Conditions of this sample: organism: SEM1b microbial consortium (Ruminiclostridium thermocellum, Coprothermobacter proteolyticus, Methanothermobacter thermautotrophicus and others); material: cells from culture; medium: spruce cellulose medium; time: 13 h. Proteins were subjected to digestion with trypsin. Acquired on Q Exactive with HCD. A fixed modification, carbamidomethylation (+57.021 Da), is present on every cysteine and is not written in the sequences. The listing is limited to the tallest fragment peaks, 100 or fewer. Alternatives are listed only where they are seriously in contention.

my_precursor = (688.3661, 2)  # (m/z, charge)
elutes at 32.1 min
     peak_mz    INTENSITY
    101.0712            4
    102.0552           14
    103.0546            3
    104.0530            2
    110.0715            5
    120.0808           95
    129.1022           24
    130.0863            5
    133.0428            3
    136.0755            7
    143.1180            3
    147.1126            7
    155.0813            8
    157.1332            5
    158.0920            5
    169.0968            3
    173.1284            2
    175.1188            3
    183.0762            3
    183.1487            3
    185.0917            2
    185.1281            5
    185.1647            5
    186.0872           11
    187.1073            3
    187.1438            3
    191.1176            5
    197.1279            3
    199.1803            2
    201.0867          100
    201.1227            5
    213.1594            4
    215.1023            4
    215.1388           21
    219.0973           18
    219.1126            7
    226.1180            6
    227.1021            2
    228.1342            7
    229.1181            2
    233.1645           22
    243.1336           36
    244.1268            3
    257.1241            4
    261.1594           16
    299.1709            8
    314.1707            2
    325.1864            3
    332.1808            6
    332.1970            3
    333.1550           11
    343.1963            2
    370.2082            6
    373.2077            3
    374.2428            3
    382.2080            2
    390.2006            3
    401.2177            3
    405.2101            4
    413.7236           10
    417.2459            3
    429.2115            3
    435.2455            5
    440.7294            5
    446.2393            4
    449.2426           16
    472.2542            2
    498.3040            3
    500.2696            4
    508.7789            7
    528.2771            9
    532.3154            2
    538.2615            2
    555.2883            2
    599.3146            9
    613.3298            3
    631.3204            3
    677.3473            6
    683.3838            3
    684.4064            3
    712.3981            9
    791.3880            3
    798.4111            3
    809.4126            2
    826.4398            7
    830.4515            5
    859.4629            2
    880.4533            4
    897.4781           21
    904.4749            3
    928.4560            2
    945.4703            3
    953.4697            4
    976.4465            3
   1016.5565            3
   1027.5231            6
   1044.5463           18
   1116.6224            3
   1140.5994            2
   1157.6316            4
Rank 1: VDKGQALNAFLEA
Reliability: near certain
Elemental formula: C61H98N16O20; Error: +2.4 ppm; Share of listed intensity explained: 74%; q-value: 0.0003; Protein match: Alanine--glyoxylate aminotransferase 1 (COPRO5265_1352, B5Y5X4); Position in protein: 364-376; Organism: Coprothermobacter proteolyticus
Matched peaks: 219.0973 (y2+) | 332.1808 (y3+) | 215.1023 (b2+) | 343.1963 (b3+) | 528.2771 (b5+) | 599.3146 (b6+) | 712.3981 (b7+) | 826.4398 (b8+) | 413.7236 (b8++) | 897.4781 (b9+) | 449.2426 (b9++) | 1044.5463 (b10+) | 1157.6316 (b11+) | 201.0867 (y2-H2O+) | 314.1707 (y3-H2O+) | 325.1864 (b3-H2O+) | 382.2080 (b4-H2O+) | 809.4126 (b8-NH3+) | 405.2101 (b8-NH3++) | 880.4533 (b9-NH3+) | 440.7294 (b9-NH3++) | 1027.5231 (b10-NH3+) | 1140.5994 (b11-NH3+) | 187.1073 (a2+) | 684.4064 (a7+) | 1016.5565 (a10+) | 157.1332 (internal AL-CO) | 158.0920 (internal GQ-CO) | 185.1281 (internal AL) | 186.0872 (internal GQ) | 191.1176 (internal AF-CO) | 215.1388 (internal LE-CO) | 219.1126 (internal AF) | 228.1342 (internal LN) | 233.1645 (internal FL-CO) | 243.1336 (internal LE) | 244.1268 (internal DK) | 257.1241 (internal GQA) | 261.1594 (internal FL) | 299.1709 (internal ALN) | 332.1970 (internal AFL) | 333.1550 (internal NAF) | 370.2082 (internal GQAL) | 390.2006 (internal FLE) | 429.2115 (internal DKGQ) | 446.2393 (internal LNAF) | 101.0712 (immonium Q) | 102.0552 (immonium E) | 120.0808 (immonium F)